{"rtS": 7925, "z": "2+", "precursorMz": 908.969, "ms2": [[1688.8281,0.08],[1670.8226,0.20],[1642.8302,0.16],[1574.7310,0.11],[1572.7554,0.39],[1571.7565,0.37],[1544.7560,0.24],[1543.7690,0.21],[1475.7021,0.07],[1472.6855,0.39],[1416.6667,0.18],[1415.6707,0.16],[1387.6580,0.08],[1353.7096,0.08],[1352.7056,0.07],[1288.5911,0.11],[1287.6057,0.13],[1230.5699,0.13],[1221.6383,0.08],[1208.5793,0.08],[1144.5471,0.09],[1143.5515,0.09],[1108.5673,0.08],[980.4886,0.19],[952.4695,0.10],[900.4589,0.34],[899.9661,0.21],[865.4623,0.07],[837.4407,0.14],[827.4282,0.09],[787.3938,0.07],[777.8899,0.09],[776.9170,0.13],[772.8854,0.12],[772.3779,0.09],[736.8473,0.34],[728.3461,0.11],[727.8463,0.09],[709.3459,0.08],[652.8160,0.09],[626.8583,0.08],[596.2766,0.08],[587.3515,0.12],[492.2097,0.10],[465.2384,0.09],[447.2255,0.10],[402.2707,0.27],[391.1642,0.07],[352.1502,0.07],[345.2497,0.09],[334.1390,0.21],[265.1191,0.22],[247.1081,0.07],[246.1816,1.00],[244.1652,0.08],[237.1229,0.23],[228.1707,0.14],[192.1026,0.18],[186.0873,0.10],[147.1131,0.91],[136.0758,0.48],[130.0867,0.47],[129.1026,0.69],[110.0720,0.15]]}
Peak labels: 147.1131 [y1], 246.1816 [y2], 345.2497 [y3], 402.2707 [y4], 587.3515 [y6], 837.4407 [y8], 952.4695 [y9], 1108.5673 [y10], 1352.7056 [y12], 776.9170 [y14++], 827.4282 [y15++], 265.1191 [b2], 352.1502 [b3], 465.2384 [b4], 596.2766 [b5], 865.4623 [b7], 980.4886 [b8], 1143.5515 [b9], 1230.5699 [b10], 1287.6057 [b11], 1415.6707 [b12], 1472.6855 [b13], 736.8473 [b13++], 1571.7565 [b14], 1670.8226 [b15], 129.1026 [y1-H2O], 130.0867 [y1-NH3], 228.1707 [y2-H2O], 247.1081 [b2-H2O], 334.1390 [b3-H2O], 447.2255 [b4-H2O], 727.8463 [b13-H2O++], 237.1229 [a2], 1543.7690 [a14], 1642.8302 [a15], 899.9661 [precursor-H2O++], 900.4589 [precursor-NH3++], 186.0873 [internal GQ], 136.0758 [immonium Y], 728.3461 [b13-H2O++ iso1], 1144.5471 [b9 iso1], 1353.7096 [y12 iso1], 1416.6667 [b12 iso1], 1572.7554 [b14 iso1]
Interpretation: YTSLMLRDYSGQGVVK 99%
Formula: C80H129N21O25S | Explained intensity: 83% | Protein match: WD repeat-containing protein 1 (WDR1, O75083)

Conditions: Sampled organism(s): Homo sapiens. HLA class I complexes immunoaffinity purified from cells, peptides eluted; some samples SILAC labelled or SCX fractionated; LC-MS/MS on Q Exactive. Sample conditions: material: cells; extract: HLA class I bound peptides (immunoprecipitation); fraction: SCX fraction 3. Fragmentation | HCD.